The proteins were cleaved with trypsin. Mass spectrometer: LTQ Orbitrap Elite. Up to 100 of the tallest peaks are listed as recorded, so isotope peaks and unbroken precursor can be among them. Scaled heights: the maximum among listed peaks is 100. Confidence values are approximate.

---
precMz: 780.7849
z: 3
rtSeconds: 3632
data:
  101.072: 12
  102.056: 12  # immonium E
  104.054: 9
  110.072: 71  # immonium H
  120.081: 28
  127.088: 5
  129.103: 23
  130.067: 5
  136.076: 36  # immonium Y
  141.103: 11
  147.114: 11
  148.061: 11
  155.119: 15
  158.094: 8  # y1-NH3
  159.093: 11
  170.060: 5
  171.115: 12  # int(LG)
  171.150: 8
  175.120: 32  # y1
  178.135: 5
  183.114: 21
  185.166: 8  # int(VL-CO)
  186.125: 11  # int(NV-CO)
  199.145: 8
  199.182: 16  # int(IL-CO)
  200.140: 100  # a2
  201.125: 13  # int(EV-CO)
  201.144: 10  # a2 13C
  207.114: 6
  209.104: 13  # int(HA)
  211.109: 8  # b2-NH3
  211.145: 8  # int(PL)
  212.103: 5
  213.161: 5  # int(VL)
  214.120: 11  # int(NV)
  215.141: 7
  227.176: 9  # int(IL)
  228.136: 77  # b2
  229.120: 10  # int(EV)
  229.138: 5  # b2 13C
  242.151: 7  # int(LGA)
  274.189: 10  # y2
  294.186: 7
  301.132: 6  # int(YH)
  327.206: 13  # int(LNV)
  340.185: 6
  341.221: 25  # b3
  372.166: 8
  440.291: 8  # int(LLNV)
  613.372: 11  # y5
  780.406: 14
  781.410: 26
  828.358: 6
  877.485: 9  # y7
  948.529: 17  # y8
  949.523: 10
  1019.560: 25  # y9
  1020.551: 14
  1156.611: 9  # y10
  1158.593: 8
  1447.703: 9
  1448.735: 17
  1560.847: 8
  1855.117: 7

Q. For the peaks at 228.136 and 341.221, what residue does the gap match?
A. The gap comes to 113.085. The residue that fits is leucine or isoleucine (L/I), residue mass 113.084.

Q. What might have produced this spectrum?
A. NILLNVLLGAYHAAYTPLEVR (99%)

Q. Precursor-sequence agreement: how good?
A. The m/z calculates to 780.7740, so the error is +14.0 ppm.

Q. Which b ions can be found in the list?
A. b2 and b3.

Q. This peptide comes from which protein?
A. Peptidase M17 (B5G4Y9, Clonorchis sinensis), residues 126 to 146; number of other genes with the same peptide: 2.

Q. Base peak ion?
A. m/z 200.140, ion a2, the first 2 residues (NI), charge 1+, minus CO.